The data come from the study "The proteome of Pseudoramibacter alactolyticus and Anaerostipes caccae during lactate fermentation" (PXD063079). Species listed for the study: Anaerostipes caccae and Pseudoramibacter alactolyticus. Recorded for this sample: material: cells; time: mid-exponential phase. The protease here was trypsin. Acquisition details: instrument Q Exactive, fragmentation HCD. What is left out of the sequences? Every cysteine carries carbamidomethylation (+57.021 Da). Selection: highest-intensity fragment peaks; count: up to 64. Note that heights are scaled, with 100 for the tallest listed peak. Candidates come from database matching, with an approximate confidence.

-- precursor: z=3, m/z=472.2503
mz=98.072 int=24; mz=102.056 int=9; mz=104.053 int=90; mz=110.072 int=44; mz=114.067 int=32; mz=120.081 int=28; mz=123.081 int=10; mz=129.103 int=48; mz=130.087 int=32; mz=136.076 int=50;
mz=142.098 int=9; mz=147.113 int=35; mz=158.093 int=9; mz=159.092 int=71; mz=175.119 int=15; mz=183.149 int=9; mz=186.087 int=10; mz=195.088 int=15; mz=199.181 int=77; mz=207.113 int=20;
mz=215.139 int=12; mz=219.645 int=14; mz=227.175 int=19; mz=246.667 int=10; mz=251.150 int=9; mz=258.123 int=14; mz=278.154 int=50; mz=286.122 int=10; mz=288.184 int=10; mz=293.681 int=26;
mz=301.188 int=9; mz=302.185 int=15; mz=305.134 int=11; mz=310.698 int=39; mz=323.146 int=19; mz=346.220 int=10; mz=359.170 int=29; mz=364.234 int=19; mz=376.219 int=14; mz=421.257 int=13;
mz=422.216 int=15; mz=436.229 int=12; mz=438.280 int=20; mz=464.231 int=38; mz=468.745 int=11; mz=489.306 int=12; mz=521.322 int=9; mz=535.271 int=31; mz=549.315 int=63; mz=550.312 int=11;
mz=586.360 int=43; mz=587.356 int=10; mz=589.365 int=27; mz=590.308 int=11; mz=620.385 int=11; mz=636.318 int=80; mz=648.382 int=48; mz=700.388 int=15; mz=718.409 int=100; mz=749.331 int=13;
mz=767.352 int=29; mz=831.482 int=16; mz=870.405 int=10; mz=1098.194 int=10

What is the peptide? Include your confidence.
LIHGQVMTAWMK, firm

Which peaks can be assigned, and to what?
147.113 [y1], 278.154 [y2], 464.231 [y3], 535.271 [y4], 636.318 [y5], 767.352 [y6], 227.175 [b2], 364.234 [b3], 421.257 [b4], 549.315 [b5], 648.382 [b6], 129.103 [y1-H2O], 130.087 [y1-NH3], 346.220 [b3-H2O], 199.181 [a2], 521.322 [a5], 620.385 [a6], 158.093 [GQ-CO internal], 186.087 [GQ internal], 195.088 [HG internal], 251.150 [IH internal], 258.123 [AW internal], 323.146 [HGQ internal], 359.170 [TAW internal], 422.216 [HGQV internal], 436.229 [IHGQ internal], 104.053 [immonium M], 110.072 [immonium H], 159.092 [immonium W]

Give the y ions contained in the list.
y1, y2, y3, y4, y5 and y6.